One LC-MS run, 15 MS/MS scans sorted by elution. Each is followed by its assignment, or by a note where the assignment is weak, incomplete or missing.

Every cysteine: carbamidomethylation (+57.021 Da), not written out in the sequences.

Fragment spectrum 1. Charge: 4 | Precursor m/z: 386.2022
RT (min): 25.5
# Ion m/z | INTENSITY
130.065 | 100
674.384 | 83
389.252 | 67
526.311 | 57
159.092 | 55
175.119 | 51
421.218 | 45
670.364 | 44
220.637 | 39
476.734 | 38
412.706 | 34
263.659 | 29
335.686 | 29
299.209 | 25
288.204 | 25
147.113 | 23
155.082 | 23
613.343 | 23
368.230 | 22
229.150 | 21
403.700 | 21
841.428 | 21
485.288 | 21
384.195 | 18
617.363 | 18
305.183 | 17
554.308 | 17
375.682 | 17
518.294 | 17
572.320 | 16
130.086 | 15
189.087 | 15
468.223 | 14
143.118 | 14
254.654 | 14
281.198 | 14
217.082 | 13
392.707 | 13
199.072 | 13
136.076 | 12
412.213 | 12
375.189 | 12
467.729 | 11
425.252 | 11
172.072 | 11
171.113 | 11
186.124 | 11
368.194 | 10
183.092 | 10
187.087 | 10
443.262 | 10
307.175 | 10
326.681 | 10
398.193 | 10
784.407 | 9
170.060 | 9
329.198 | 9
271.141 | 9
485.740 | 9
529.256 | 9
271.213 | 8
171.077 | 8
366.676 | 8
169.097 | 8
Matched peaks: 175.119 y1; 288.204 y2; 389.252 y3; 526.311 y4; 263.659 y4^2; 613.343 y5; 307.175 y5^2; 670.364 y6; 335.686 y6^2; 784.407 y7; 392.707 y7^2; 841.428 y8; 421.218 y8^2; 485.740 y9^2; 529.256 y10^2; 186.124 b2; 299.209 b3; 485.288 b4; 572.320 b5; 254.654 y4-H2O^2; 326.681 y6-H2O^2; 384.195 y7-NH3^2; 412.213 y8-H2O^2; 412.706 y8-NH3^2; 476.734 y9-H2O^2; 169.097 b2-NH3; 281.198 b3-H2O; 554.308 b5-H2O; 271.213 a3; 143.118 GI-CO internal; 171.113 GI internal; 172.072 GN internal; 189.087 SE-CO internal; 199.072 SE-H2O internal; 217.082 SE internal; 159.092 imm(W)
Best hit: KGIWSEGNGSHTIR (very strong, 99%)

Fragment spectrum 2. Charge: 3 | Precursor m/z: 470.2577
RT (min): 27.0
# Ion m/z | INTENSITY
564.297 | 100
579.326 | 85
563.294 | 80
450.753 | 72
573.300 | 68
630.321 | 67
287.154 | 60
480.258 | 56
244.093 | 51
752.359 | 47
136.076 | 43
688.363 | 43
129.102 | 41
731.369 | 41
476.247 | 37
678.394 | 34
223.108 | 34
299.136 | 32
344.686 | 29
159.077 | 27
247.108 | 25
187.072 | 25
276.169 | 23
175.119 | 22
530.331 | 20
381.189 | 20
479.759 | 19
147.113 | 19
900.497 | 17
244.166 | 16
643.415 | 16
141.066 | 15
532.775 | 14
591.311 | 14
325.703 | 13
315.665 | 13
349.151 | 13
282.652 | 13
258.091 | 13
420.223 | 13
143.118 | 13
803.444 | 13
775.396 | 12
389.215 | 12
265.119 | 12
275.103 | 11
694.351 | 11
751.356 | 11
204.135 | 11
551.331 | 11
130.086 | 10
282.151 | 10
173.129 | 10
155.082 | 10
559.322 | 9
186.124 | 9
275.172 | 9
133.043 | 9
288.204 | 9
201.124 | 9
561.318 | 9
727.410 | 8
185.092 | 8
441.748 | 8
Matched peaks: 147.113 y1; 204.135 y2; 275.172 y3; 389.215 y4; 476.247 y5; 573.300 y6; 287.154 y6^2; 630.321 y7; 315.665 y7^2; 731.369 y8; 381.189 b4; 480.258 b5; 579.326 b6; 678.394 b7; 129.102 y1-H2O; 130.086 y1-NH3; 186.124 y2-H2O; 561.318 b6-H2O; 551.331 a6; 299.136 PSN internal
Best hit: SGVHVVVTGPSNAGK (very strong, 99%)
Looks chimeric with: EYGCPCITGKPK (3+, m/z 470.56): 244.166 y2; 530.331 y5; 643.415 y6; 803.444 y7; 900.497 y8

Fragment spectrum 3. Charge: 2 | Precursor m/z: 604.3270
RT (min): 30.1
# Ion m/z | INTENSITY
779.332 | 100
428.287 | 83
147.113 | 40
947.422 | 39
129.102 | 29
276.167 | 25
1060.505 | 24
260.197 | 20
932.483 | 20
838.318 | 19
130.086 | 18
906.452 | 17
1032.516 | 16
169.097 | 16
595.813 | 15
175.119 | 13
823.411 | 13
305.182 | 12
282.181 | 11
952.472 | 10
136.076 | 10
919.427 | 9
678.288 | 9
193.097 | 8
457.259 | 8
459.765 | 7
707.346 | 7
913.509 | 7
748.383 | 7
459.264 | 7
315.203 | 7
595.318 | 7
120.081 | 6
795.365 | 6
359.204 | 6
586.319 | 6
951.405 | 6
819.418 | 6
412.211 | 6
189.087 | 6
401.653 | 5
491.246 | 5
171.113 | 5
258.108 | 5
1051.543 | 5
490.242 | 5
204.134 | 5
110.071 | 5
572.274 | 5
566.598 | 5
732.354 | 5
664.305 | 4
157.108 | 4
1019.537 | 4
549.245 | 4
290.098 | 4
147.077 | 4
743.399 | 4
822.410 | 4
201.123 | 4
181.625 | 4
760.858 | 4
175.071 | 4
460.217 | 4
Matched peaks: 175.119 y1; 276.167 y2; 952.472 y8; 1051.543 y9; 932.483 b8; 157.108 y1-H2O; 595.318 precursor-H2O^2; 595.813 precursor-NH3^2; 136.076 imm(Y)
Best hit: RVPYSLSETR (strong, 90%)
Looks chimeric with: SSDAFRDPAIK (2+, m/z 603.81): 147.113 y1; 175.071 b2; 260.197 y2; 290.098 b3; 428.287 y4; 664.305 b6; 779.332 b7; 947.422 b9; 1060.505 b10

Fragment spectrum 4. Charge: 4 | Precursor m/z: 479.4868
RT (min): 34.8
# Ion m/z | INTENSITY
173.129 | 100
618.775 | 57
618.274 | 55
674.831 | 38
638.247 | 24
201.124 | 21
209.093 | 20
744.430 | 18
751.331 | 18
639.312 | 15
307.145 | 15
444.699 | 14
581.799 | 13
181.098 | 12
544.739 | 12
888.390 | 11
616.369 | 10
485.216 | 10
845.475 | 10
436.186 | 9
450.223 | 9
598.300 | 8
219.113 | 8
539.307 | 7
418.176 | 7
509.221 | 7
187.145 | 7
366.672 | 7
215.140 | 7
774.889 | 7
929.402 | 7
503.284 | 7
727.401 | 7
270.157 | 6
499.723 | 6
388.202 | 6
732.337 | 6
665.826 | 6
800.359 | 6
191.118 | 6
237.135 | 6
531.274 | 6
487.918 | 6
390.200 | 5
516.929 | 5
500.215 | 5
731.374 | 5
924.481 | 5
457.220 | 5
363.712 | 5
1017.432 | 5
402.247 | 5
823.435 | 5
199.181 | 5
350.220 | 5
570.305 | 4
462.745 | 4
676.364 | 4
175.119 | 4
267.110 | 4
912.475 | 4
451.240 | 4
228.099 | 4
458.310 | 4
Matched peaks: 175.119 y1; 402.247 y3; 539.307 y4; 270.157 y4^2; 676.364 y5; 823.435 y6; 924.481 y7; 462.745 y7^2; 531.274 y8^2; 581.799 y9^2; 388.202 y9^3; 639.312 y10^2; 674.831 y11^2; 450.223 y11^3; 731.374 y12^2; 487.918 y12^3; 774.889 y13^2; 516.929 y13^3; 209.093 b2; 665.826 y11-H2O^2; 436.186 b5-H2O; 181.098 a2
Best hit: (pyro)-QPGTSLADTHTFHHQVR (very strong, 99%)

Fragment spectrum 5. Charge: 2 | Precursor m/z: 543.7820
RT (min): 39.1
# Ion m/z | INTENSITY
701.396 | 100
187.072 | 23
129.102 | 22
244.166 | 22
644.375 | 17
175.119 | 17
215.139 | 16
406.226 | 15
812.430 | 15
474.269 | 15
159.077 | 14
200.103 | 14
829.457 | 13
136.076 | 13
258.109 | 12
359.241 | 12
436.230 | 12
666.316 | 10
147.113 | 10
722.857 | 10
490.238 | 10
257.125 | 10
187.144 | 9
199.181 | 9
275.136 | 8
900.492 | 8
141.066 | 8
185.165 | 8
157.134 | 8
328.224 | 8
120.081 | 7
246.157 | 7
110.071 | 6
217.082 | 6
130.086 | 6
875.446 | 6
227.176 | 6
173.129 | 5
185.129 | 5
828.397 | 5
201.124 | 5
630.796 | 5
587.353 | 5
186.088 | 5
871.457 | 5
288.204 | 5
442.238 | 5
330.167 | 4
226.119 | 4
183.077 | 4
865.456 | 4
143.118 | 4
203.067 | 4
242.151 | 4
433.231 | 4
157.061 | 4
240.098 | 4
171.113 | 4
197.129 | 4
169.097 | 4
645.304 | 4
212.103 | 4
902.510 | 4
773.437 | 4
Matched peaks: 175.119 y1; 246.157 y2; 359.241 y3; 474.269 y4; 587.353 y5; 644.375 y6; 701.396 y7; 829.457 y8; 900.492 y9; 187.072 b2; 258.109 b3; 812.430 y8-NH3; 406.226 y8-H2O^2; 442.238 y9-NH3^2; 240.098 b3-H2O; 159.077 a2; 143.118 GL-CO internal; 157.134 LA-CO internal; 171.113 GL internal; 185.129 LA internal; 186.088 QG internal; 200.103 AQ internal; 257.125 AQG internal
Best hit: ADAQGGLDLAR (very strong, 99%)

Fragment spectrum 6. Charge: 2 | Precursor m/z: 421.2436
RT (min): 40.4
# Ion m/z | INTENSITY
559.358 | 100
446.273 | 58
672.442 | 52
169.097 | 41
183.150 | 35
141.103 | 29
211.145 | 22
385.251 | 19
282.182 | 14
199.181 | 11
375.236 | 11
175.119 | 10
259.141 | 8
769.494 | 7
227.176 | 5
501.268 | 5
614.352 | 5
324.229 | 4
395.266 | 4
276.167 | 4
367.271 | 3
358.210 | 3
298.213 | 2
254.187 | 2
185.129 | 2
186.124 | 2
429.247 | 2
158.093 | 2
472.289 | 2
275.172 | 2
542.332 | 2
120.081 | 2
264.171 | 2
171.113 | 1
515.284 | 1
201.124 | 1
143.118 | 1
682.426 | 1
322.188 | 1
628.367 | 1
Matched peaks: 515.284 y5; 628.367 y6; 186.124 a2
Best hit: NVLPDVGK (strong, 90%)
Looks chimeric with: APIIAVTR (2+, m/z 420.77): 169.097 b2; 175.119 y1; 276.167 y2; 282.182 b3; 375.236 y3; 395.266 b4; 446.273 y4; 559.358 y5; 672.442 y6; 769.494 y7

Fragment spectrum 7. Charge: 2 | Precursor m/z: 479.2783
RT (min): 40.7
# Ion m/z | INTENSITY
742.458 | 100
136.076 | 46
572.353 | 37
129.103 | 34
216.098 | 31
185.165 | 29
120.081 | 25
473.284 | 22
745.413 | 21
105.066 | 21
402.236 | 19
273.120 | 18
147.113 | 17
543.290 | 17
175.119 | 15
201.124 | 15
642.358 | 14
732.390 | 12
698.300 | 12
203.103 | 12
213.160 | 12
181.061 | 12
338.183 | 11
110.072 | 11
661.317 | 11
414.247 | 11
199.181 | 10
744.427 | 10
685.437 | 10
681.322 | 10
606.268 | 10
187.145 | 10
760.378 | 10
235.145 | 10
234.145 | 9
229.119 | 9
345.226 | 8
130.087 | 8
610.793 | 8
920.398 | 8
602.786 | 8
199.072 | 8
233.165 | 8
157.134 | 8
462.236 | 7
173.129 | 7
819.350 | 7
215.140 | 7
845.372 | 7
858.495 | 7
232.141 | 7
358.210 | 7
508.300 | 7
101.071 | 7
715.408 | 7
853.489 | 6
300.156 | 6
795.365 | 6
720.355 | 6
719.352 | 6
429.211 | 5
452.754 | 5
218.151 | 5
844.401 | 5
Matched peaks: 175.119 y1; 232.141 y2; 345.226 y3; 473.284 y4; 572.353 y5; 685.437 y6; 742.458 y7; 216.098 b2; 273.120 b3; 853.489 y8-NH3; 199.072 b2-NH3; 101.071 imm(Q)
Best hit: SQGLVQLGR (very strong, 99%)

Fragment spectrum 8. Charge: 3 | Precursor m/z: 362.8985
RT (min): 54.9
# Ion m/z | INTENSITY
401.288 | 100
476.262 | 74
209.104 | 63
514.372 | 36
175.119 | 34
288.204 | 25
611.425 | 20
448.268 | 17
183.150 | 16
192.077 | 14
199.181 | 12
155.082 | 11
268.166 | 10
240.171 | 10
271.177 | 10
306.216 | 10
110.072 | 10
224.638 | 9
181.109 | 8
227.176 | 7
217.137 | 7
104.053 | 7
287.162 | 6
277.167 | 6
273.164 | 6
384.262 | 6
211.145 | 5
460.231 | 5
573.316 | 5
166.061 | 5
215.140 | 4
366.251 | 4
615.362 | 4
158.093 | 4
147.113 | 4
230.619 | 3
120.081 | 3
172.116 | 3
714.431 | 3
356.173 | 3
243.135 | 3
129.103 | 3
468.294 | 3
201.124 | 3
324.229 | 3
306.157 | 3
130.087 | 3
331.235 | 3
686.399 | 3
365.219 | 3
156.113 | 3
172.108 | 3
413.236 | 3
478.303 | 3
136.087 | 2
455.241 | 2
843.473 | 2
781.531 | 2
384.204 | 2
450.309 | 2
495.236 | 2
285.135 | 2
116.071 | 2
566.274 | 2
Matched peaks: 175.119 y1; 288.204 y2; 401.288 y3; 514.372 y4; 611.425 y5; 306.216 y5^2; 781.531 y7; 209.104 b2; 306.157 b3; 476.262 b5; 573.316 b6; 287.162 b6^2; 686.399 b7; 158.093 y1-NH3; 271.177 y2-NH3; 384.262 y3-NH3; 181.109 a2; 448.268 a5; 155.082 PG internal; 183.150 LP-CO internal; 199.181 IL-CO internal; 211.145 LP internal; 227.176 IL internal; 268.166 PGL internal; 324.229 LPI internal; 365.219 PGLP internal; 478.303 PGLPI internal; 110.072 imm(H)
Best hit: AHPGLPILIR (very strong, 99%)
Looks chimeric with: MLEVFHAIK (3+, m/z 363.20): 147.113 y1; 331.235 y3; 468.294 y4; 615.362 y5; 714.431 y6; 843.473 y7

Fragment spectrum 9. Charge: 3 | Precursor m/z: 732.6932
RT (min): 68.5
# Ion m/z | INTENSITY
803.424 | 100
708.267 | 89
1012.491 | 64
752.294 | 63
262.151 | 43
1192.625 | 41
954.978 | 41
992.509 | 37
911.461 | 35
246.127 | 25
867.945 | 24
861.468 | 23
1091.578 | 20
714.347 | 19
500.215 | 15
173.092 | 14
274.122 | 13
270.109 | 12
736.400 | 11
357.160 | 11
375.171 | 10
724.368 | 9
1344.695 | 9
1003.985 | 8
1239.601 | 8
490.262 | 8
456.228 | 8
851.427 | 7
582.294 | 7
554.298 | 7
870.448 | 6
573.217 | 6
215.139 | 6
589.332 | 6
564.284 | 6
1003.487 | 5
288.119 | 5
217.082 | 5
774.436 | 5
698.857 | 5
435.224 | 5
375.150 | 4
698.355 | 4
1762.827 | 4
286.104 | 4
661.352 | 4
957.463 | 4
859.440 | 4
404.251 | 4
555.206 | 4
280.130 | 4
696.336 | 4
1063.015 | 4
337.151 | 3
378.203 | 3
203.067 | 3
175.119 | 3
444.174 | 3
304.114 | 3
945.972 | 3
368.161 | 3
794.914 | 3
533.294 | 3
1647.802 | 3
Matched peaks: 175.119 y1; 262.151 y2; 490.262 y4; 589.332 y5; 736.400 y6; 851.427 y7; 1239.601 y10; 698.355 y11^2; 803.424 y13^2; 867.945 y14^2; 911.461 y15^2; 954.978 y16^2; 1012.491 y17^2; 1063.015 y18^2; 173.092 b2; 288.119 b3; 375.150 b4; 957.463 b9; 794.914 y13-NH3^2; 859.440 y14-NH3^2; 945.972 y16-H2O^2; 1003.487 y17-H2O^2; 1003.985 y17-NH3^2; 270.109 b3-H2O; 444.174 b5-H2O; 573.217 b6-H2O; 203.067 DS internal; 217.082 TD internal; 286.104 TDS-H2O internal; 304.114 TDS internal; 698.857 y11^2 M+1
Best hit: ATDSSEPLRPYQDFVIDSR (very strong, 99%)
Looks chimeric with: CLTVMSLQESGLK (2+, m/z 733.38): 274.122 b2; 375.171 b3; 404.251 y4; 533.294 y5; 661.352 y6; 774.436 y7; 861.468 y8; 992.509 y9; 1091.578 y10; 1192.625 y11

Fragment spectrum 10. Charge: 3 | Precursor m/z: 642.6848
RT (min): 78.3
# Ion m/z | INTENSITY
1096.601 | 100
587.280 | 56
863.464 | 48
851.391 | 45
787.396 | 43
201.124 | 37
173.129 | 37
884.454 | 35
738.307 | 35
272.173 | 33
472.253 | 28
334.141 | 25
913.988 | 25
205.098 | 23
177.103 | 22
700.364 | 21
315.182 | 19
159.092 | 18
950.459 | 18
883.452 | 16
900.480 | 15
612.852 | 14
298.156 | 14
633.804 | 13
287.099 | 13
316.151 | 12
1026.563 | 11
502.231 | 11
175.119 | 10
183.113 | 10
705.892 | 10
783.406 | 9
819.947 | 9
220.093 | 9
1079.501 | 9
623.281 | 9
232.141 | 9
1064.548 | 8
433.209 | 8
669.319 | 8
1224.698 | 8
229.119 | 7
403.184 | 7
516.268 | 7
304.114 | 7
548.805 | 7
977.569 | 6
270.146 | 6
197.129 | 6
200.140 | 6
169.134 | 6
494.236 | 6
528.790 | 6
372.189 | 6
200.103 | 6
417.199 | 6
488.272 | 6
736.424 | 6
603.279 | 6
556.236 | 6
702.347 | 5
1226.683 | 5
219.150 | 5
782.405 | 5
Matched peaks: 175.119 y1; 272.173 y2; 472.253 y4; 587.280 y5; 700.364 y6; 787.396 y7; 900.480 y8; 1096.601 y10; 548.805 y10^2; 1224.698 y11; 612.852 y11^2; 705.892 y12^2; 819.947 y14^2; 863.464 y15^2; 913.988 y16^2; 201.124 b2; 403.184 b4; 516.268 b5; 702.347 b6; 1026.563 b9; 1226.683 b11; 883.452 y8-NH3; 183.113 b2-H2O; 270.146 b3-H2O; 173.129 a2; 488.272 a5; 169.134 PV-CO internal; 197.129 PV internal; 229.119 DI internal; 304.114 TSD internal; 315.182 WK internal; 316.151 SDI internal; 417.199 TSDI internal; 502.231 SDIW internal; 159.092 imm(W)
Best hit: VTSDIWKPVLSIDAEPR (very strong, 99%)
Looks chimeric with: GFEVIDEFDGR (2+, m/z 642.30): 205.098 b2; 232.141 y2; 334.141 b3; 433.209 b4; 494.236 y4; 623.281 y5; 738.307 y6; 851.391 y7; 950.459 y8; 1079.501 y9

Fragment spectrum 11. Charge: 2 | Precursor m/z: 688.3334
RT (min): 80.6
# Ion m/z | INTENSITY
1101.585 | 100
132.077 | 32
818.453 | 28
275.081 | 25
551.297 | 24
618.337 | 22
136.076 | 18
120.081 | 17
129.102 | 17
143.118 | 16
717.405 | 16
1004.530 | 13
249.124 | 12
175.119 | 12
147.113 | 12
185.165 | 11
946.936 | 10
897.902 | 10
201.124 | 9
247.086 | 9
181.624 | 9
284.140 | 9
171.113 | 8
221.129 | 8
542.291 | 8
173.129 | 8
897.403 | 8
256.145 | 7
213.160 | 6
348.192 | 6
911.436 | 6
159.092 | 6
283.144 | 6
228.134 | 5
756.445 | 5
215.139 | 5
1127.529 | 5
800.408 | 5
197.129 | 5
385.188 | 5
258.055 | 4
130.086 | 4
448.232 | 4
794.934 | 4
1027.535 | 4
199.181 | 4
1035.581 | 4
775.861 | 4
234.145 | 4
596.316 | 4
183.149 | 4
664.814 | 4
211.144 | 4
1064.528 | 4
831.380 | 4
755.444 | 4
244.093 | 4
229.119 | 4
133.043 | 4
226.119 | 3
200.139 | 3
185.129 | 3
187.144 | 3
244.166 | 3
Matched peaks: 175.119 y1; 448.232 y3; 618.337 y5; 717.405 y6; 818.453 y7; 1004.530 y8; 1101.585 y9; 551.297 y9^2; 275.081 b2; 542.291 y9-H2O^2; 258.055 b2-NH3; 247.086 a2; 143.118 GL-CO internal; 171.113 GL internal; 173.129 TV-CO internal; 201.124 TV internal; 256.145 PW-CO internal; 284.140 PW internal; 385.188 PWT internal; 133.043 imm(C(cam)); 159.092 imm(W)
Best hit: NCPWTVGLWSR (very strong, 99%)

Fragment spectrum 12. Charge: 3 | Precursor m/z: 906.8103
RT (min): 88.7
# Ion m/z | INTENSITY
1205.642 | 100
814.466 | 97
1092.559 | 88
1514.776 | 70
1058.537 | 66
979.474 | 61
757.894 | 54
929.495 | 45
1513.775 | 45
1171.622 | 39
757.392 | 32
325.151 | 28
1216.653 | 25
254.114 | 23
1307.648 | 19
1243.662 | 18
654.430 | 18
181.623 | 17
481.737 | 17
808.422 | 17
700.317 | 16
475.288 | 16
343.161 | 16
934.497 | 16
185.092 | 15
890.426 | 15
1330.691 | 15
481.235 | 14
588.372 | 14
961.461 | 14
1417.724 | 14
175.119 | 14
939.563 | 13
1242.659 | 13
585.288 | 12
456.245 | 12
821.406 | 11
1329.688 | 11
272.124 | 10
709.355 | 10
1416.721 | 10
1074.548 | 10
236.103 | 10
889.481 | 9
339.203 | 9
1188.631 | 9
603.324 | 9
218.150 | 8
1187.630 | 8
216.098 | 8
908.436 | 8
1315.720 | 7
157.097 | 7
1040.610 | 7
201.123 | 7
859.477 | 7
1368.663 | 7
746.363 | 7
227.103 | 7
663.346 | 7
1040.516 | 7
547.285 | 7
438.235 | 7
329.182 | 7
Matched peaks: 218.150 y2; 475.288 y5; 588.372 y6; 814.466 y8; 929.495 y9; 1058.537 y10; 1171.622 y11; 1242.659 y12; 1329.688 y13; 1416.721 y14; 1513.775 y15; 757.392 y15^2; 821.406 b7; 908.436 b8; 979.474 b9; 1092.559 b10; 1205.642 b11; 603.324 b11^2; 201.123 y2-NH3; 456.245 y9-H2O^2; 890.426 b8-H2O; 961.461 b9-H2O; 481.235 b9-H2O^2; 1074.548 b10-H2O; 1187.630 b11-H2O; 157.097 PS-CO internal; 185.092 PS internal; 227.103 PE internal; 254.114 PSS-H2O internal; 272.124 PSS internal; 329.182 GSLA internal; 343.161 PSSA internal; 585.288 PSSALE internal; 481.737 b9-H2O^2 M+1; 757.894 y15^2 M+1; 1188.631 b11-H2O M+1; 1243.662 y12 M+1; 1330.691 y13 M+1; 1417.724 y14 M+1; 1514.776 y15 M+1
Best hit: KYELESASAILPSSALEDPELGSLAK (very strong, 99%)

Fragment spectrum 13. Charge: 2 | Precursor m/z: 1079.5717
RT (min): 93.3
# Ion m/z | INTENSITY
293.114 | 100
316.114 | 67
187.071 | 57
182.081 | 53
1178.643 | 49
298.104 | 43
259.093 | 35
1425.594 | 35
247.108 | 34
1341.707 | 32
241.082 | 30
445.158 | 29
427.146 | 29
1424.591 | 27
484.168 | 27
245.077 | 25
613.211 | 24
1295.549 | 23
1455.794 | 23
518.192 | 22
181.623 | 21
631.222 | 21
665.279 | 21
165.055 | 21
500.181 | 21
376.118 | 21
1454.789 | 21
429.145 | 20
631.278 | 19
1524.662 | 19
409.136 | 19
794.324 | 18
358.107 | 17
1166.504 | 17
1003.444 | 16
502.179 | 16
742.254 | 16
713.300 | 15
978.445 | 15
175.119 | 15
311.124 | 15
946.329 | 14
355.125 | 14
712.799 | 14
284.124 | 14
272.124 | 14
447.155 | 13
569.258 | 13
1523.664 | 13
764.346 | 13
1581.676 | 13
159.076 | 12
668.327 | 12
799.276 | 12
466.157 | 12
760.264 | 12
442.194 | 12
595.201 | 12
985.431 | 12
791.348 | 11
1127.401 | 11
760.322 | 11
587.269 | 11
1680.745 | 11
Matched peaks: 1178.643 y11; 1341.707 y12; 1454.789 y13; 587.269 b6-H2O; 1455.794 y13 M+1
Best hit: TISSESVIYPIFSVSSVNTK (weak, 60%)
Looks chimeric with: EDMAALEKDYEEVGVDSVEGEGEEEGEEY (3+, m/z 1079.45): 182.081 y1; 245.077 b2; 311.124 y2; 376.118 b3; 447.155 b4; 518.192 b5; 631.278 b6; 760.322 b7; 1003.444 b9; 1127.401 y10; 1166.504 b10; 1295.549 b11; 1424.591 b12; 1523.664 b13

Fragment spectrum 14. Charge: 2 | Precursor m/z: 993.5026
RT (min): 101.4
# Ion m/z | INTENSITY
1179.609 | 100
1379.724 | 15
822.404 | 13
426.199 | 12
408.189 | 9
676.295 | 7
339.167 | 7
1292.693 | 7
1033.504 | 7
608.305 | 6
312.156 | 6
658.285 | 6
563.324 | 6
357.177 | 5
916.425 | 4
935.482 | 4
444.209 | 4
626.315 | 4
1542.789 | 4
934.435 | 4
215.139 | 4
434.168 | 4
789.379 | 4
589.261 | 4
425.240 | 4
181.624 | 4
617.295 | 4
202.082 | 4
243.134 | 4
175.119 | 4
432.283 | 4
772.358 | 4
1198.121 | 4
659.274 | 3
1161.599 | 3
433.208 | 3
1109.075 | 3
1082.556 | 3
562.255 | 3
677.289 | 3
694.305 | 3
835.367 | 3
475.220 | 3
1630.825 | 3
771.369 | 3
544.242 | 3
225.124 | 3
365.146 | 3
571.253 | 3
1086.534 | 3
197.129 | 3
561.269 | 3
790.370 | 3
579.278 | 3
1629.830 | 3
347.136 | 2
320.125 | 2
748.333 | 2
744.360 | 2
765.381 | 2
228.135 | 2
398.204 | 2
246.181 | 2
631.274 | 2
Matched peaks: 246.181 y2; 432.283 y4; 563.324 y5; 765.381 y7; 822.404 y8; 935.482 y9; 1082.556 y10; 1179.609 y11; 1292.693 y12; 1379.724 y13; 1542.789 y14; 1629.830 y15; 243.134 b2; 357.177 b3; 444.209 b4; 694.305 b6; 1161.599 y11-H2O; 225.124 b2-H2O; 339.167 b3-H2O; 426.199 b4-H2O; 589.261 b5-H2O; 676.295 b6-H2O; 789.379 b7-H2O; 790.370 b7-NH3; 1033.504 b9-H2O; 215.139 a2; 202.082 NS internal; 228.135 LN internal; 347.136 NSY-H2O internal; 365.146 NSY internal; 617.295 PFLGSD internal; 1630.825 y15 M+1
Best hit: ELNSYSIPFLGSDMSVVK (very strong, 99%)

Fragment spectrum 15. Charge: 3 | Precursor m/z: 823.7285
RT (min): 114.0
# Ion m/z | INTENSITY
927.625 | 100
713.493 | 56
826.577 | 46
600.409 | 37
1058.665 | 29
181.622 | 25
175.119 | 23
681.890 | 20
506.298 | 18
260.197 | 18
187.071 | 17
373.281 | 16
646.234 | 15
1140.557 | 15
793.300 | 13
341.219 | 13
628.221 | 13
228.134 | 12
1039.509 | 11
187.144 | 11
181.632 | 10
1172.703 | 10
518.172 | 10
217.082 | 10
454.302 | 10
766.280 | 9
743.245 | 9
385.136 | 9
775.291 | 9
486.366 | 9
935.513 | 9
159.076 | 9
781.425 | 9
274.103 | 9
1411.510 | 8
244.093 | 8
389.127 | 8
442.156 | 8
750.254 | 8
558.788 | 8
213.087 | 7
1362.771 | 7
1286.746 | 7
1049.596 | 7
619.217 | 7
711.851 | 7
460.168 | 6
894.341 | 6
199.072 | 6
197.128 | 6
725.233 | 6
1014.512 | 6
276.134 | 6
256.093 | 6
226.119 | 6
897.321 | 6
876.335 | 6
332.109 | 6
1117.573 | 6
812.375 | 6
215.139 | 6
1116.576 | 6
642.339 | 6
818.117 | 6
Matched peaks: 260.197 y2; 373.281 y3; 187.144 y3^2; 486.366 y4; 600.409 y5; 713.493 y6; 826.577 y7; 927.625 y8; 1058.665 y9; 1172.703 y10; 1286.746 y11; 187.071 b2; 274.103 b3; 518.172 b5; 646.234 b7; 793.300 b8; 894.341 b9; 1411.510 b13; 256.093 b3-H2O; 385.136 b4-H2O; 628.221 b7-H2O; 775.291 b8-H2O; 876.335 b9-H2O; 159.076 a2; 197.128 TL-H2O internal; 199.072 ES-H2O internal; 215.139 TL internal; 217.082 ES internal; 228.134 IN internal; 244.093 DGA internal; 276.134 GAF internal; 332.109 SED internal; 341.219 LIN internal; 389.127 CNN internal; 454.302 LINL internal
Best hit: GESEDGAFTECNNMTLINLLLK (very strong, 99%)

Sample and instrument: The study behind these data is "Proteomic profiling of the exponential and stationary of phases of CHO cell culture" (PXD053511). The sample originates from Cricetulus griseus. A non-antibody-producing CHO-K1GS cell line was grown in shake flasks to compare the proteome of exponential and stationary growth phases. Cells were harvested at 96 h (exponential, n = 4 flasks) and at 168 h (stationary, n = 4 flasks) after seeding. The sample: strain: CHO-K1GS (non-antibody producing); material: cell pellet; medium: CD FortiCHO with 4 mM L-glutamine; treatment: cycloheximide before harvest; dose: 100 µg/ml for 5 min; time: 96 h (exponential phase). The protease used was trypsin. Data were collected with HCD fragmentation on Orbitrap Eclipse.